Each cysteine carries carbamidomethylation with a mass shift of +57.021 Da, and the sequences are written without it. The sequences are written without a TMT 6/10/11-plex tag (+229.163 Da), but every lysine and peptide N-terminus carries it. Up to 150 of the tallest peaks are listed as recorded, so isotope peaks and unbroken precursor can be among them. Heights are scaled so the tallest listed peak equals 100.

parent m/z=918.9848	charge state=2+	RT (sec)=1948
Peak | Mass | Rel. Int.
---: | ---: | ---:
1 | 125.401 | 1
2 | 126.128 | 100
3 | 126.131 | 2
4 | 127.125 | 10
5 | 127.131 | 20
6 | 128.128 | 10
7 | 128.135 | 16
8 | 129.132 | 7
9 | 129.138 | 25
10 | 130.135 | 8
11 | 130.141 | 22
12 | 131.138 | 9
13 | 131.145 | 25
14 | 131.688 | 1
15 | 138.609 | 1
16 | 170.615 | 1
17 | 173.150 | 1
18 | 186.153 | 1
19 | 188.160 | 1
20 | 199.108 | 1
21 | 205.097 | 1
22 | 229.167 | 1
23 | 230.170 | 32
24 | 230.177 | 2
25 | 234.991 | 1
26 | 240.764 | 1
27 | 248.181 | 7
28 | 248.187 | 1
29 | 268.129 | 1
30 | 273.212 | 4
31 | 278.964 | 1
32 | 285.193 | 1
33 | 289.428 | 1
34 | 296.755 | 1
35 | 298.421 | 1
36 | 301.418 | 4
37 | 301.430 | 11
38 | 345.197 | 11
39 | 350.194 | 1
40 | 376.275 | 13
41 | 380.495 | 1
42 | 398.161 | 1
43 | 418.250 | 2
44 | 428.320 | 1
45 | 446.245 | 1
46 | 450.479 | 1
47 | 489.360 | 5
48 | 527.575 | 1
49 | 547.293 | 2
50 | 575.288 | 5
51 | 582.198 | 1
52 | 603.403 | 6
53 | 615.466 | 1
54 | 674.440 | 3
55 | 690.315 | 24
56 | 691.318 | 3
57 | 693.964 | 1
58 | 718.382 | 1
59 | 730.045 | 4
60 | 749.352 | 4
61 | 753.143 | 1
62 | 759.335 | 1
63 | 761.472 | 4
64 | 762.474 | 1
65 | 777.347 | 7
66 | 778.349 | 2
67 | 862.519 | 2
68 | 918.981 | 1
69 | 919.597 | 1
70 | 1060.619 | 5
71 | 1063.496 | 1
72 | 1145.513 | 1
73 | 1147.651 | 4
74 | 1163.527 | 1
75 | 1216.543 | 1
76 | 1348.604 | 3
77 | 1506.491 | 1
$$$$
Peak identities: 126.128 -> reporter ion | 126.131 -> reporter ion | 127.125 -> reporter ion | 127.131 -> reporter ion | 128.128 -> reporter ion | 128.135 -> reporter ion | 129.132 -> reporter ion | 129.138 -> reporter ion | 130.135 -> reporter ion | 130.141 -> reporter ion | 131.138 -> reporter ion | 131.145 -> reporter ion | 199.108 -> PT internal | 230.170 -> intact tag | 345.197 -> b1 | 376.275 -> y1 | 418.250 -> a2 | 446.245 -> b2 | 489.360 -> y2 | 547.293 -> a3 | 575.288 -> b3 | 603.403 -> y3 | 674.440 -> y4 | 690.315 -> b4 | 691.318 -> b4 M+1 | 749.352 -> a5 | 759.335 -> b5-H2O | 761.472 -> y5 | 762.474 -> y5 M+1 | 777.347 -> b5 | 778.349 -> b5 M+1 | 862.519 -> y6 | 918.981 -> p(2+) | 1060.619 -> y8 | 1145.513 -> b9-H2O | 1147.651 -> y9 | 1163.527 -> b9 | 1216.543 -> b10-H2O | 1348.604 -> b11
Top candidate: DTEN[+0.9840]SPTTSANLK
Estimated probability: 99%
Modified residues: deamidation on N4 | Formula: C71[13C]8H131N17[15N]2O30 | Calculated mass: 1835.9518 Da | Error: +1.7 ppm | Intensity explained: 87% | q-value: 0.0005 | Precursor neutral mass: 1835.955 Da

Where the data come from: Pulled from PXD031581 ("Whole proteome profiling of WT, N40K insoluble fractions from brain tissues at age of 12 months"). The specimen is from Mus musculus. Conditions of this sample: run type: fraction series; material: hippocampus; time: 12 months of age; extract: RIPA-insoluble fraction (8 M urea, 2% SDS); tmt mix: wild type and N40K transgenic; fraction: 25. Digestion of the proteins employed trypsin. The peptide ions were fragmented by HCD; the mass spectrometer was Q Exactive HF.